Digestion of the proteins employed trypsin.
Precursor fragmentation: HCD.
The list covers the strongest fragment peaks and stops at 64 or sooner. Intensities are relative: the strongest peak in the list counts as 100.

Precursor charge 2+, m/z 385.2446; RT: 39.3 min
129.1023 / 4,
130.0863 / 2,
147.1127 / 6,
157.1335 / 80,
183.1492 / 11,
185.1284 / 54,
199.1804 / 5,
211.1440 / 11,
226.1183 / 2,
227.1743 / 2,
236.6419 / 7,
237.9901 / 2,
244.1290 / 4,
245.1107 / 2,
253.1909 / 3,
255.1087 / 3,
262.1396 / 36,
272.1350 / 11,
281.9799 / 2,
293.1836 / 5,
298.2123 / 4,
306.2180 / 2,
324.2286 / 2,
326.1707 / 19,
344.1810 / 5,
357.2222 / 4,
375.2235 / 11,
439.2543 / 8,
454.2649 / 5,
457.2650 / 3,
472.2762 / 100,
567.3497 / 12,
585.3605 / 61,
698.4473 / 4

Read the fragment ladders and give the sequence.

From precursor m/z 385.2446 and charge 2+, the neutral mass comes to 768.475 Da.

y series, C-terminal end first, starting from the mass of water plus a proton (19.018):
y1 147.1127: +128.0949 = K
y2 262.1396: +115.0269 = D
y3 375.2235: +113.0839 = L/I
y4 472.2762: +97.0527 = P
y5 585.3605: +113.0843 = L/I
y6 698.4473: +113.0868 = L/I
Step from the final y ion to the whole peptide (MH+): 71.03 = A

b-ion series, N-terminus onward, starting at 1.007 (a proton):
b2 185.1284: +184.1211 = a gap that may be A + L/I (this step gives no order)
b3 298.2123: +113.0839 = L/I

Peptide match ALLPLDK; calc. mass 768.475 Da. The masses do not tell L from I, so that choice is not read from the ladders.

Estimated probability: 99%
Marked peaks: y1 at 147.1127, y2 at 262.1396, y3 at 375.2235, y4 at 472.2762, y4++ at 236.6419, y5 at 585.3605, y5++ at 293.1836, y6 at 698.4473, b2 at 185.1284, b3 at 298.2123, y1-H2O at 129.1023, y1-NH3 at 130.0863, y2-H2O at 244.1290, y2-NH3 at 245.1107, y4-H2O at 454.2649, y5-H2O at 567.3497, a2 at 157.1335, int LP-CO at 183.1492, int LL-CO at 199.1804, int LP at 211.1440, int LL at 227.1743, int LLP at 324.2286, int PLD at 326.1707, int LPLD at 439.2543